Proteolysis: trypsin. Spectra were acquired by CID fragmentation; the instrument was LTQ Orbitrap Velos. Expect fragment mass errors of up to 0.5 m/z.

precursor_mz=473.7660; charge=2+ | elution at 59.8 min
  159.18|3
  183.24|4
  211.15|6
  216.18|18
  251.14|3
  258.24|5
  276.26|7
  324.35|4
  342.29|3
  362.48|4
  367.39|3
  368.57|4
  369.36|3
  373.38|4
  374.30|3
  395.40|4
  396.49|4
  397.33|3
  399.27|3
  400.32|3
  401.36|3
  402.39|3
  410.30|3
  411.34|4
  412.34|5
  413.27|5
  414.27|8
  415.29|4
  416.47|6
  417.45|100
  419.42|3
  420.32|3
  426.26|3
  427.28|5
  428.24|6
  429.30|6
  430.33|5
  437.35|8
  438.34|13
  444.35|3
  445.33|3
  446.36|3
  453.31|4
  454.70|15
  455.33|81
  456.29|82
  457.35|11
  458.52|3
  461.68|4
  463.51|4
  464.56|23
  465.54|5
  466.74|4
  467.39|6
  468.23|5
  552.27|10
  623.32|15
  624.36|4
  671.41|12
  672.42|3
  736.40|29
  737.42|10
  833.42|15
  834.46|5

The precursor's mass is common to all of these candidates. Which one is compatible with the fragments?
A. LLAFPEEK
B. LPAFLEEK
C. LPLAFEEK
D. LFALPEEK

Choice C, LPLAFEEK. The counts of b and y ions that match are 6 for A, 8 for B, 11 for C and 6 for D.

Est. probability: 0.98
Peak identities: 183.24 -> a2, 211.15 -> b2, 258.24 -> y2-H2O, 276.26 -> y2, 324.35 -> b3, 395.40 -> b4, 417.45 -> y7++, 464.56 -> precursor-H2O++, 552.27 -> y4, 623.32 -> y5, 624.36 -> y5 isotope, 671.41 -> b6, 672.42 -> b6 isotope, 736.40 -> y6, 737.42 -> y6 isotope, 833.42 -> y7, 834.46 -> y7 isotope